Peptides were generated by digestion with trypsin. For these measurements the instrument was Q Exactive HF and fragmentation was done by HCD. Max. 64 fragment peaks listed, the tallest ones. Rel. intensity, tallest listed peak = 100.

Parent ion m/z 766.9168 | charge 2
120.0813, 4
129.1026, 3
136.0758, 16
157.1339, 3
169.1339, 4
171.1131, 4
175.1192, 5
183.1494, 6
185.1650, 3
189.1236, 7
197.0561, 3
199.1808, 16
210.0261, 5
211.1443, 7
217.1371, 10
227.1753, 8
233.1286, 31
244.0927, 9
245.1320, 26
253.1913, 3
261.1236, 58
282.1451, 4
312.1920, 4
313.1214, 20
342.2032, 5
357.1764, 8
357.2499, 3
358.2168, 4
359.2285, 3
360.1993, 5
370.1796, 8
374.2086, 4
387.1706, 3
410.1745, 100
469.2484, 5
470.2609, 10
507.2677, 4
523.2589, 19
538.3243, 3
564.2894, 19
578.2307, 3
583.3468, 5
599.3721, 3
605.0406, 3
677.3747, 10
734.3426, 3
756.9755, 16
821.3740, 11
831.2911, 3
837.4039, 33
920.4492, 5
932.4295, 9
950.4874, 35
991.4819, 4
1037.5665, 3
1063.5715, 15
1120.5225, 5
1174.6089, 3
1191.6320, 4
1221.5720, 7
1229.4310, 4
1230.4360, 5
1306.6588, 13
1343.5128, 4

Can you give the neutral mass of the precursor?
Using (m/z − 1.00728) × 2, the mass is 1531.819 Da.

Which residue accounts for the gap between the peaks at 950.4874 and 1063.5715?
A residue mass of 113.0841, that of leucine or isoleucine (L/I), matches the observed gap of 113.0841.

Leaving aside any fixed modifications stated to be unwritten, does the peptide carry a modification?
Yep: carbamidomethylation on C7.

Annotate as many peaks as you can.
120.0813 [immonium F], 175.1192 [y1+], 199.1808 [a2+], 227.1753 [b2+], 342.2032 [b3+], 357.1764 [LDQ internal], 360.1993 [y3+], 470.2609 [b4+], 507.2677 [y4+], 564.2894 [y5+], 583.3468 [b5+], 677.3747 [y6+], 837.4039 [y7+], 950.4874 [y8+], 1063.5715 [y9+], 1174.6089 [y10-NH3+], 1191.6320 [y10+], 1306.6588 [y11+]

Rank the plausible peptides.
LLDQLLC(cam)LGFANR, 99%